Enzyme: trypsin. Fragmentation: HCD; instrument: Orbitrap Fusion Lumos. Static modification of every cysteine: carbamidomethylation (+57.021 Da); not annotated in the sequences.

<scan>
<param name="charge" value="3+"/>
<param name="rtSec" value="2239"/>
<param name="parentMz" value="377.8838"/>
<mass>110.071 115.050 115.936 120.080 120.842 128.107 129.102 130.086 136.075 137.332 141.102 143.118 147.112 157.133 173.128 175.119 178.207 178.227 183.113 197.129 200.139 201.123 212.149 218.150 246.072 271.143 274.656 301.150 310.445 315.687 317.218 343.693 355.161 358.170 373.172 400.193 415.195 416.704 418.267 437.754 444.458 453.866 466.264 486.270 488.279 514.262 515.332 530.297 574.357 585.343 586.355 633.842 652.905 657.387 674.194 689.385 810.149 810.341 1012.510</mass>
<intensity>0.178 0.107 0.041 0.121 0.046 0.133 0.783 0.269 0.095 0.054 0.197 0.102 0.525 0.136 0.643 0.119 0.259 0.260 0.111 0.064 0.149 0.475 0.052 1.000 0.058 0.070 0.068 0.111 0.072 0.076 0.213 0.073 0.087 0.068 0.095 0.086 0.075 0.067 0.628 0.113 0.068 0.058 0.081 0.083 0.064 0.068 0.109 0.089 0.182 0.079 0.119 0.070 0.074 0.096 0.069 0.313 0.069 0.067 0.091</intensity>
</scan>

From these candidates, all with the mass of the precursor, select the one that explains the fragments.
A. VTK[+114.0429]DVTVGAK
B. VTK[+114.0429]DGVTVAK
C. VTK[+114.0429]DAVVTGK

Option B: VTK[+114.0429]DGVTVAK. How many b and y ions does each candidate match? 6 for A, 8 for B and 5 for C.

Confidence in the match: 99%
Fragment assignments: 129.102 [y1-H2O+] | 130.086 [y1-NH3+] | 147.112 [y1+] | 173.128 [a2+] | 183.113 [b2-H2O+] | 200.139 [y2-H2O+] | 201.123 [b2+] | 218.150 [y2+] | 317.218 [y3+] | 358.170 [internal K[+114.0429]D] | 373.172 [internal DGVT] | 415.195 [internal K[+114.0429]DG] | 418.267 [y4+] | 466.264 [y8++] | 514.262 [internal K[+114.0429]DGV] | 574.357 [y6+] | 689.385 [y7+]